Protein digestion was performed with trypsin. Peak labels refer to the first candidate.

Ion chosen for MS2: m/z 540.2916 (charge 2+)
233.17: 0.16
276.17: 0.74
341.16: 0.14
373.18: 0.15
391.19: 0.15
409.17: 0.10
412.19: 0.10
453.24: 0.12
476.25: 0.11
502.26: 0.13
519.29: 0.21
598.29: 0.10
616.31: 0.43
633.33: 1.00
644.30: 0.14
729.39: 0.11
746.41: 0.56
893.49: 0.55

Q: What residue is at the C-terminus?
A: Arginine, symbol R.

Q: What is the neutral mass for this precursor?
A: Mass (neutral) 1078.569 Da, computed as (m/z − 1.00728) × 2.

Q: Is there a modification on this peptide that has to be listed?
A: Modifications to report: none.

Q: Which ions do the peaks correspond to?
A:
- 276.17: y2
- 391.19: y3
- 519.29: y4
- 633.33: y5
- 746.41: y6
- 893.49: y7
- 453.24: b8 2+
- 373.18: y3-H2O
- 502.26: y4-NH3
- 616.31: y5-NH3
- 729.39: y6-NH3

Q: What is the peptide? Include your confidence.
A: SVFINKDTR
Reliability: 99%

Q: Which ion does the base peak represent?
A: The ion y5 accounts for m/z 633.33: the last 5 residues (NKDTR), charge 1+.

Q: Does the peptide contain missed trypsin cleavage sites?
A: 1; cleavage was missed after K6.

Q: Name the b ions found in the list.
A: b8.